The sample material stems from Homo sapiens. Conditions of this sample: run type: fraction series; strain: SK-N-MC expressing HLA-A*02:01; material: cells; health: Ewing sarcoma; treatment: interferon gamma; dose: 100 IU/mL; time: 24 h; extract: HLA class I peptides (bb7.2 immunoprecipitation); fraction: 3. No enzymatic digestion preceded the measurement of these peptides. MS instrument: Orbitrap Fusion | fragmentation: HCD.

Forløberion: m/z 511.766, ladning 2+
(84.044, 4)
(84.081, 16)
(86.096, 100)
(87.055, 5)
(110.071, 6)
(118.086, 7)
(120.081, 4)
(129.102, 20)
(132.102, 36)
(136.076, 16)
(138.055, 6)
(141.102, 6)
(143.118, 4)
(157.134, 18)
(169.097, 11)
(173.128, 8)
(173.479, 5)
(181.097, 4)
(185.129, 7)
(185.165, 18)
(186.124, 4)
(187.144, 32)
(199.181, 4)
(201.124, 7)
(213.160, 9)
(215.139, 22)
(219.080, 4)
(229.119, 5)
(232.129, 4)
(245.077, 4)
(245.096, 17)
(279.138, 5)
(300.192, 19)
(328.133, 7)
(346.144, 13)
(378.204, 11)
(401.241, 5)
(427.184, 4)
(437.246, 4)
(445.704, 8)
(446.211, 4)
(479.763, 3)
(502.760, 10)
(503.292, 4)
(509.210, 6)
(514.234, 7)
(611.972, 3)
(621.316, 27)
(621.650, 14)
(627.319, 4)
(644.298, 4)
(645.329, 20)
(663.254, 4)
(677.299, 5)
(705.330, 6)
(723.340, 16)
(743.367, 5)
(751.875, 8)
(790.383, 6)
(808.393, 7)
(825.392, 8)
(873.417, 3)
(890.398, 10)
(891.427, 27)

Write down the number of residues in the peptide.
Number of residues: 9.

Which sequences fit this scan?
1. TLYPM(+15.99)TPAI [0.99]

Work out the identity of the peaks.
immonium L/I: 86.10
y1: 132.10
immonium Y: 136.08
PA-CO internal: 141.10
PA internal: 169.10
y2-H2O: 185.13
a2: 187.14
b2: 215.14
PM(+15.99) internal: 245.10
y3: 300.19
PM(+15.99)T-H2O internal: 328.13
PM(+15.99)T internal: 346.14
b3: 378.20
y4: 401.24
precursor-H2O^2: 502.76
YPM(+15.99)T internal: 509.21
PM(+15.99)TPA internal: 514.23
y6-H2O: 627.32
y6: 645.33
b6-H2O: 705.33
b6: 723.34
y7-H2O: 790.38
y7: 808.39
b8-H2O: 873.42
b8: 891.43

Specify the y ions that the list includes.
y1, y3, y4, y6 and y7.